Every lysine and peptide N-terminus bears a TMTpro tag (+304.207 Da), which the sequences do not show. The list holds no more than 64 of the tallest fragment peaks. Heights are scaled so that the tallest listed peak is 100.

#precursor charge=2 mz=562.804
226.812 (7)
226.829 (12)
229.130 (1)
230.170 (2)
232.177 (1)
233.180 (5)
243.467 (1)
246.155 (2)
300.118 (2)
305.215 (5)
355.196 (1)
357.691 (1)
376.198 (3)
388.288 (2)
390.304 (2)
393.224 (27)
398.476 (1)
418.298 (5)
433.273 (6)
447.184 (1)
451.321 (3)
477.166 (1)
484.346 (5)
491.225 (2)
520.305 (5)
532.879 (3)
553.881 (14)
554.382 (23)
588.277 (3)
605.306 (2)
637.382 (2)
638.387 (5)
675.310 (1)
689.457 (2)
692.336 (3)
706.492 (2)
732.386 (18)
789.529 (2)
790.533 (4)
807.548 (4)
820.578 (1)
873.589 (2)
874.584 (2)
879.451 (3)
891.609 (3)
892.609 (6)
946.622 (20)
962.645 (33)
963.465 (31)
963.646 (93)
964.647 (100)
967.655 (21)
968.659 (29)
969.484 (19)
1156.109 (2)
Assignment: QSPDFAR
Estimated probability: 90%
Theoretical neutral mass: 1123.5947 Da | Precursor neutral mass: 1123.593 Da | Residues the ladder does not order: P3-D4, A6-R7
Ions assigned: {"393.224": "y3", "732.386": "b4", "433.273": "b1", "520.305": "b2", "305.215": "intact tag", "692.336": "y6", "376.198": "y3-17", "879.451": "b5", "588.277": "y5-17", "246.155": "y2", "605.306": "y5", "491.225": "y4-17", "675.310": "y6-17", "229.130": "y2-17"}

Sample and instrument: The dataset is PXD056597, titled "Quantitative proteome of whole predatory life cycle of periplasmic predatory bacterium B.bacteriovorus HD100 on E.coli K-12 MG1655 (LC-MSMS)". Organism of origin: Bdellovibrio bacteriovorus HD100. The sample: strain: HD100 and K-12 MG1655; material: cell pellet; genotype: wild type; medium: Ca/HEPES buffer. The digest was prepared with trypsin. Measured on Orbitrap Fusion Lumos.